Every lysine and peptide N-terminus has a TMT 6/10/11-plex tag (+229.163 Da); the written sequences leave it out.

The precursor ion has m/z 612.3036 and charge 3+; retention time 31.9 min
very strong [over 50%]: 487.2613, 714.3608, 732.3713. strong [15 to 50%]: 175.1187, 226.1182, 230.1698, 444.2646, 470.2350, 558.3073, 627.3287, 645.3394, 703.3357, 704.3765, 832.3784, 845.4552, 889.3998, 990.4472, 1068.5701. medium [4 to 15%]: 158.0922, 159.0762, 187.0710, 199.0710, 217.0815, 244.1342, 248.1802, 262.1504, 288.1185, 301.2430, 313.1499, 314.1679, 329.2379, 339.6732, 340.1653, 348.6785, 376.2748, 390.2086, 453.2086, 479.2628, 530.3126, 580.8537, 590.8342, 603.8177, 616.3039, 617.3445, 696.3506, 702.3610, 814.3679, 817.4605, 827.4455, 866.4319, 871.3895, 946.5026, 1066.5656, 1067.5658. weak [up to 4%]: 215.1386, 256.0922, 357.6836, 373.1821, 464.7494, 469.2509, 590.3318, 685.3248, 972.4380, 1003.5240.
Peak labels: [(487.2613, "y4"), (732.3713, "b5"), (714.3608, "b5-H2O"), (703.3357, "y6"), (889.3998, "y8"), (645.3394, "b4"), (444.2646, "b2"), (558.3073, "b3"), (990.4472, "y9"), (230.1698, "intact tag"), (470.2350, "y4-NH3"), (704.3765, "a5"), (845.4552, "b6"), (627.3287, "b4-H2O"), (226.1182, "internal PQ"), (175.1187, "y1"), (832.3784, "y7"), (617.3445, "a4"), (329.2379, "b1"), (817.4605, "a6"), (616.3039, "y5"), (159.0762, "internal TG"), (262.1504, "y2"), (187.0710, "internal GE"), (244.1342, "y4++"), (199.0710, "internal ES-H2O"), (827.4455, "b6-H2O"), (313.1499, "internal PQS"), (301.2430, "a1"), (217.0815, "internal ES"), (390.2086, "y3"), (814.3679, "y7-H2O"), (871.3895, "y8-H2O"), (288.1185, "internal TGE"), (946.5026, "b7"), (530.3126, "a3"), (158.0922, "y1-NH3"), (685.3248, "y6-H2O"), (972.4380, "y9-H2O"), (373.1821, "y3-NH3"), (469.2509, "y4-H2O"), (215.1386, "internal LT"), (1003.5240, "b8")]
Peptide call: VDNSSLTGESEPQSR
Confidence: near certain, 99%
Could also be: none close
Formula: C71[13C]4H124N21[15N]O31
Precursor mass error: -1.0 ppm
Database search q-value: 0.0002

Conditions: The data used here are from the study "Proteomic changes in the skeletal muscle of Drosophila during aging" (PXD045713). The sample originates from Drosophila melanogaster. Cleaved with trypsin. MS instrument: Orbitrap Fusion | fragmentation: HCD.